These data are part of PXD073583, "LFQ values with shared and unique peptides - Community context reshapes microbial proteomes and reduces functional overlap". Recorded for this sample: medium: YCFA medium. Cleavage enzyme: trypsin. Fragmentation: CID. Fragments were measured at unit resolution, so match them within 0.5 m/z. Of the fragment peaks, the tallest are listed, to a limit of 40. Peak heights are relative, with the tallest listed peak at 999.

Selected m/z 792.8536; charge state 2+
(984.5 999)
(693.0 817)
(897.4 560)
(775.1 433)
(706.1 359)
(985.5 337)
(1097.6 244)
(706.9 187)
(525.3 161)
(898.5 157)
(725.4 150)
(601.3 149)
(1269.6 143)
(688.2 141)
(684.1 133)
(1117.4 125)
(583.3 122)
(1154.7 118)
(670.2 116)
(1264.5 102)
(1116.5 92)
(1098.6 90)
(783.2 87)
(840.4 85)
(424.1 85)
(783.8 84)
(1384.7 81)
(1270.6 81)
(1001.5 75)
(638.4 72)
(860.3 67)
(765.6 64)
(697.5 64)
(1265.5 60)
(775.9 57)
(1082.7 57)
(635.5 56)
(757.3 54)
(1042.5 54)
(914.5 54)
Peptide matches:
  AEDN(deam)GLSGDSLTNYK (98%)
Elemental formula: C65H101N17O29
Precursor error: -1.6 ppm
Share of listed intensity explained: 72%
Bond coverage: 12 of 14
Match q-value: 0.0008
Protein match: RND family efflux transporter, MFP subunit (SAMN02745229_03661, A0A1M6E4U2)
Protein positions: 215-229
Protein's organism: Butyrivibrio fibrisolvens
Neutral mass: 1583.693 Da
Stretches of unproven order: N13-K15
What each peak is: y3 = 424.1; y4 = 525.3; b6-H2O = 583.3; b6 = 601.3; y12²⁺ = 635.5; y5 = 638.4; b7-H2O = 670.2; b7 = 688.2; y13²⁺ = 693.0; y6 = 725.4; y14²⁺ = 757.3; p-H2O²⁺ = 783.8; y7 = 840.4; b9 = 860.3; y8 = 897.4; y8 isotope = 898.5; y9 = 984.5; y9 isotope = 985.5; b11-H2O = 1042.5; y10 = 1097.6; y10 isotope = 1098.6; y11 = 1154.7; y12 = 1269.6; y12 isotope = 1270.6; y13 = 1384.7